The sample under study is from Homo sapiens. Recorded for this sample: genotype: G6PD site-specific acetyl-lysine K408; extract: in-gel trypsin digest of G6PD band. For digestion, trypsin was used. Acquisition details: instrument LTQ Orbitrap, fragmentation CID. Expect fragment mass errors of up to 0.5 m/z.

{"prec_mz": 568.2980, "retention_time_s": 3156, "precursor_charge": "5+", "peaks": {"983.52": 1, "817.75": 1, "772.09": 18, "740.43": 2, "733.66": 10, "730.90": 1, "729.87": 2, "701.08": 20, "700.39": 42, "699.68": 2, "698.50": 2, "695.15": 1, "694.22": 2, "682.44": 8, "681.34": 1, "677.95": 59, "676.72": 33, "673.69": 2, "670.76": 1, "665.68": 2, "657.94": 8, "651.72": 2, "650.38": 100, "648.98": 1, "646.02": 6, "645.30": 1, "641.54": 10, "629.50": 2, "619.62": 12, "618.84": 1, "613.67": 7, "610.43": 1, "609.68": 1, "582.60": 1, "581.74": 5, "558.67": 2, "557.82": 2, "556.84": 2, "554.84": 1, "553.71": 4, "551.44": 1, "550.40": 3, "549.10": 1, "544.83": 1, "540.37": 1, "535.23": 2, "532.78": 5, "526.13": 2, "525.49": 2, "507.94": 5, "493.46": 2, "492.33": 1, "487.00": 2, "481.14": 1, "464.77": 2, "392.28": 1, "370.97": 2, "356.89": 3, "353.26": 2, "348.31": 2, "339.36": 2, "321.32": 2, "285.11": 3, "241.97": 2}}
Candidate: LQFHDVAGDIFHQQC[Propionamide]KRNELVIR [weak]
Ions assigned: b4 (526.13), b5 or b16-NH3+++ (641.54), y16+++ (676.72), y17+++ (700.39)